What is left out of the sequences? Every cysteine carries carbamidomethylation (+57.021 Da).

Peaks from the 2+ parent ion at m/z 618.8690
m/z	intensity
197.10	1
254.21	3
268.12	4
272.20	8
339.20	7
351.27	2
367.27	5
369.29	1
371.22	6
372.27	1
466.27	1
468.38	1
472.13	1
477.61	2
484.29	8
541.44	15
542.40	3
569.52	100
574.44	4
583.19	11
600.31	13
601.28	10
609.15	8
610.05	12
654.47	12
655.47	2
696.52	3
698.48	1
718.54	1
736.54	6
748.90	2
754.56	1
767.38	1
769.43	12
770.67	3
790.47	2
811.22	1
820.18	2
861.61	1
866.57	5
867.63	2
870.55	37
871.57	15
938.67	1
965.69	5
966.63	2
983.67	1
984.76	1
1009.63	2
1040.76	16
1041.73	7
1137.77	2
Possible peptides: {"VPGITDLGLVPR": 0.99}
Molecular formula: C56H97N15O16
Explained intensity: 77%
Cleavages seen: 9 of 11
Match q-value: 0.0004
Assignments: 272.20 [y(2)+]; 371.22 [y(3)+]; 484.29 [y(4)+]; 541.44 [y(5)+]; 654.47 [y(6)+]; 769.43 [y(7)+]; 870.55 [y(8)+]; 1040.76 [y(10)+]; 569.52 [y(11)++]; 367.27 [b(4)+]; 583.19 [b(6)+]; 696.52 [b(7)+]; 866.57 [b(9)+]; 339.20 [a(4)+]; 610.05 [prec-H2O++]; 372.27 [y(3)+ isotope]; 542.40 [y(5)+ isotope]; 655.47 [y(6)+ isotope]; 867.63 [b(9)+ isotope]; 871.57 [y(8)+ isotope]; 1041.73 [y(10)+ isotope]

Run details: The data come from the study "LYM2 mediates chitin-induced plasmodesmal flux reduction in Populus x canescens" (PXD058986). This sample is of Populus tremula x Populus alba origin. Sample conditions: strain: INRA 717-1B4; material: leaf; extract: chitin bead affinity pull-down, SDS-PAGE gel slice in-gel tryptic digest. The sample was digested using trypsin. Mass spectrometer used: LTQ Orbitrap Velos. Fragment masses are of low resolution, good to about 0.5 m/z.